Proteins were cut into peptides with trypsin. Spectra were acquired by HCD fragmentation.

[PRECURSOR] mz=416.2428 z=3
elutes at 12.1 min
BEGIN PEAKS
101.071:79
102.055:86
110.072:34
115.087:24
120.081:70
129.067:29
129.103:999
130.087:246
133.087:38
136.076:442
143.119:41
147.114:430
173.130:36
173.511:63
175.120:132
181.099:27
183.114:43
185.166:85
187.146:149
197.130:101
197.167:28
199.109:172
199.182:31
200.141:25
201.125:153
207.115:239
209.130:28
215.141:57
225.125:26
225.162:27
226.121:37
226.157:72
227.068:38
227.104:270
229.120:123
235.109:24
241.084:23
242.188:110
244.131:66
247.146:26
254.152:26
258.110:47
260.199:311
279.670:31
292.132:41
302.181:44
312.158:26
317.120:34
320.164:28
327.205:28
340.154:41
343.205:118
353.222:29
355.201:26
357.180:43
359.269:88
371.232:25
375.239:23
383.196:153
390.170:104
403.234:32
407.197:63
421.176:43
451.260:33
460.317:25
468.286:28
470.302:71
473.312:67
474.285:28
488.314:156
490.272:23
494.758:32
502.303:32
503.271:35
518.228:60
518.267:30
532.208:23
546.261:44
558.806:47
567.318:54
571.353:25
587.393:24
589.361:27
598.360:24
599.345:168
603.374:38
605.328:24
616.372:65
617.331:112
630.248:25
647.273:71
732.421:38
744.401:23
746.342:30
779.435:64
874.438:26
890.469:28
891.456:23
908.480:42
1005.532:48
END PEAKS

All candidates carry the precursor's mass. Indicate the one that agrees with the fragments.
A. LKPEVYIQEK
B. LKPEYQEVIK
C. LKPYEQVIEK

B, peptide LKPEYQEVIK.

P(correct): 99%
Annotation:
ion	m/z
imm. Q	101.07
imm. E	102.06
y1-H2O	129.10
y1-NH3	130.09
imm. Y	136.08
y1	147.11
b2-NH3	225.16
b2	242.19
y2	260.20
internal KPE	355.20
internal QEV	357.18
y3	359.27
internal PEY	390.17
internal EYQ	421.18
b4-NH3	451.26
b4	468.29
y4-H2O	470.30
y4	488.31
y8-NH3++	494.76
y8++	503.27
internal PEYQ	518.23
internal KPEY	518.27
y9-NH3++	558.81
y9++	567.32
y5-H2O	598.36
y5-NH3	599.35
y5	616.37
internal PEYQE	647.27
internal PEYQEV	746.34
y6	779.44
y7-H2O	890.47
y7-NH3	891.46
y7	908.48
y8	1005.53